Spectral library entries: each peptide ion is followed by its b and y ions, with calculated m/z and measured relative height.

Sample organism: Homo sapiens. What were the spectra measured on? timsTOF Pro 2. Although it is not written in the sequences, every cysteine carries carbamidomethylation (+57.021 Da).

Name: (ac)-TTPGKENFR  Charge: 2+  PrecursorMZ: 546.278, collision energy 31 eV
{322.187, 45%} = y2
{436.230, 32%} = y3
{565.273, 31%} = y4
{750.389, 58%} = y6
{770.368, 21%} = b7
{847.442, 100%} = y7
{948.490, 17%} = y8

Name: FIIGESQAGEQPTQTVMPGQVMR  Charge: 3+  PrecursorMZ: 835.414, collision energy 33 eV
{261.160, 14%} = b2
{344.184, 22%} = y6 2+
{374.244, 13%} = b3
{405.228, 12%} = y3
{409.704, 29%} = y7 2+
{459.238, 27%} = y8 2+
{509.762, 23%} = y9 2+
{533.286, 19%} = y4
{560.308, 17%} = b5
{573.792, 20%} = y10 2+
{590.308, 14%} = y5
{624.315, 15%} = y11 2+
{647.340, 9%} = b6
{672.842, 27%} = y12 2+
{687.361, 100%} = y6
{736.871, 13%} = y13 2+
{775.398, 27%} = b7
{818.401, 52%} = y7
{829.903, 11%} = y15 2+
{846.436, 17%} = b8
{865.422, 41%} = y16 2+
{903.457, 13%} = b9
{917.470, 18%} = y8
{972.967, 17%} = y18 2+
{1018.517, 16%} = y9
{1032.500, 8%} = b10
{1065.999, 24%} = y20 2+
{1122.541, 11%} = y21 2+
{1146.576, 7%} = y10
{1160.558, 38%} = b11
{1247.624, 3%} = y11
{1257.611, 14%} = b12
{1344.676, 10%} = y12
{1358.659, 3%} = b13
{1486.717, 20%} = b14
{1587.765, 10%} = b15

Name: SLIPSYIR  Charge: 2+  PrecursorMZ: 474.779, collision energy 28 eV
{201.123, 6%} = b2
{288.203, 4%} = y2
{314.207, 7%} = b3
{451.266, 9%} = y3
{538.298, 7%} = y4
{635.351, 100%} = y5
{748.435, 6%} = y6

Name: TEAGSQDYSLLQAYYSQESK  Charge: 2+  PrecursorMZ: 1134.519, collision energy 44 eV
{234.145, 27%} = y2
{446.188, 77%} = b5
{491.246, 100%} = y4
{574.247, 43%} = b6
{578.278, 53%} = y5
{689.274, 54%} = b7
{741.341, 84%} = y6
{852.337, 51%} = b8
{904.405, 47%} = y7
{939.369, 58%} = b9
{975.442, 34%} = y8
{1052.453, 46%} = b10
{1103.500, 51%} = y9
{1165.537, 62%} = b11
{1216.584, 42%} = y10
{1293.596, 69%} = b12
{1364.633, 74%} = b13
{1416.701, 41%} = y12
{1690.760, 32%} = b15